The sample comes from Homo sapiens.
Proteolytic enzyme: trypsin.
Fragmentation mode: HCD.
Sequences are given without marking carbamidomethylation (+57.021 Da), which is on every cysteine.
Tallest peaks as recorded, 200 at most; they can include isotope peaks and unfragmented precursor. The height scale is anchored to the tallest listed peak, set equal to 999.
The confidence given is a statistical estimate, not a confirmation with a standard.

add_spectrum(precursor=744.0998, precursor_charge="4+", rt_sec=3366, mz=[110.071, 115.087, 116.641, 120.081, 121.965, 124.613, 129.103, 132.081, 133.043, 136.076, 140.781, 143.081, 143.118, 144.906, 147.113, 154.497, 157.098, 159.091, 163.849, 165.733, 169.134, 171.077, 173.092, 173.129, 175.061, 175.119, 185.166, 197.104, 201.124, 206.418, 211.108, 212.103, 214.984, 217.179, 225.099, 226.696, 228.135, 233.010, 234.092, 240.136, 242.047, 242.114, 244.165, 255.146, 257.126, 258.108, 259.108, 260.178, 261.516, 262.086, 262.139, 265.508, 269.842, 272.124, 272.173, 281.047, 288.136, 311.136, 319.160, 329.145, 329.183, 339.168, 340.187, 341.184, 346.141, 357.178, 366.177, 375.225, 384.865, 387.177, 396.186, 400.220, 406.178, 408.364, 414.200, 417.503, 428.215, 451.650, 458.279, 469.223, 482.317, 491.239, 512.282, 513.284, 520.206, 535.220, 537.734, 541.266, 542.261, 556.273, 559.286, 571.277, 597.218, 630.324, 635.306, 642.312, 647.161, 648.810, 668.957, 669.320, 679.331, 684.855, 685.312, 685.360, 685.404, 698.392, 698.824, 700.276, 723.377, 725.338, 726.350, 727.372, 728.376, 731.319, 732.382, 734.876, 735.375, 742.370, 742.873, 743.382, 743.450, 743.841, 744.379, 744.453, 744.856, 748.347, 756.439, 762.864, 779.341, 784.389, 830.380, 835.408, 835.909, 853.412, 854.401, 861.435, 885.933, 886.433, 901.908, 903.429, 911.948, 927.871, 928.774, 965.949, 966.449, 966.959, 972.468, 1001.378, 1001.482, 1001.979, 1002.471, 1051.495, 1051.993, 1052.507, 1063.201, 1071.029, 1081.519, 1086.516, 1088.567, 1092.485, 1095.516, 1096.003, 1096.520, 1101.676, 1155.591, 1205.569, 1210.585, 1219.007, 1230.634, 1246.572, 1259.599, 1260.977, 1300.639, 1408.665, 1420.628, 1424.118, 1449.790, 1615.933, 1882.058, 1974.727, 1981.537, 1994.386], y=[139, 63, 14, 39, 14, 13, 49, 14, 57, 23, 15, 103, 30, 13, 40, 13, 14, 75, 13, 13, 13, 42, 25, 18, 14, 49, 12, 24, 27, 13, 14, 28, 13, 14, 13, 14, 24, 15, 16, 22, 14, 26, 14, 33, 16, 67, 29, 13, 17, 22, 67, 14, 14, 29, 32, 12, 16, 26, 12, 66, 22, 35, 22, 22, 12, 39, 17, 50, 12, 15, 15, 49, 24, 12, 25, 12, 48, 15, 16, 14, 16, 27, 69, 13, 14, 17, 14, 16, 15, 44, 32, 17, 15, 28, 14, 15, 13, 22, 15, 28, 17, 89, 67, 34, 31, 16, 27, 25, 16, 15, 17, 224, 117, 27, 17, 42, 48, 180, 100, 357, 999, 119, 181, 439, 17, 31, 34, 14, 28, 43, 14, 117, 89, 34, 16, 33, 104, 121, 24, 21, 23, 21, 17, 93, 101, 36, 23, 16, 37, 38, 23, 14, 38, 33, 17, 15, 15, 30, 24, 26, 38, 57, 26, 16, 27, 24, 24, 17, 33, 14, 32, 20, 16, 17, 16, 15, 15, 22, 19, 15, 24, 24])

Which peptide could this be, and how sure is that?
{"AAEGVQEVSTACTWN(+0.98)GRPCSLSVHIDK": "99%"}

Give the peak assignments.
{"147.113": "y1+ +K", "262.139": "y2+ +D", "375.225": "y3+ +I", "512.282": "y4+ +H", "698.392": "y6+ +SV", "1155.591": "y10+", "684.855": "y12++ +GR", "742.370": "y13++ +N(+0.98)", "835.408": "y14++ +W", "885.933": "y15++ +T", "965.949": "y16++ +C", "1001.482": "y17++ +A", "1051.993": "y18++ +T", "1095.516": "y19++ +S", "143.081": "b2+ +AA", "272.124": "b3+ +E", "329.145": "b4+ +G", "428.215": "b5+ +V", "556.273": "b6+ +Q", "685.312": "b7+ +E", "784.389": "b8+ +V", "972.468": "b10+ +ST", "129.103": "y1-H2O+", "341.184": "y6-NH3++", "1086.516": "y19-H2O++", "311.136": "b4-H2O+", "853.412": "b9-H2O+", "854.401": "b9-NH3+", "115.087": "a2+", "400.220": "a5+", "157.098": "internal-GV", "173.092": "internal-TA", "173.129": "internal-SL-CO", "201.124": "internal-SL", "228.135": "internal-VQ", "234.092": "internal-CT-CO", "258.108": "internal-QE", "262.086": "internal-CT", "288.136": "internal-TW", "339.168": "internal-VQE-H2O", "357.178": "internal-VQE", "366.177": "internal-HID", "414.200": "internal-EGVQ", "110.071": "imm(H)", "133.043": "imm(C(cam))", "159.091": "imm(W)", "259.108": "internal-QE iso1", "513.284": "y4+ iso1", "685.360": "y12++ iso1", "742.873": "y13++ iso1", "835.909": "y14++ iso1", "886.433": "y15++ iso1", "966.449": "y16++ iso1", "966.959": "y16++ iso2", "1001.979": "y17++ iso1"}

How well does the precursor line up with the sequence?
Error -1.9 ppm vs. calculated m/z 744.1012.

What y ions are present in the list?
y1, y2, y3, y4, y6, y10, y12, y13, y14, y15, y16, y17, y18 and y19.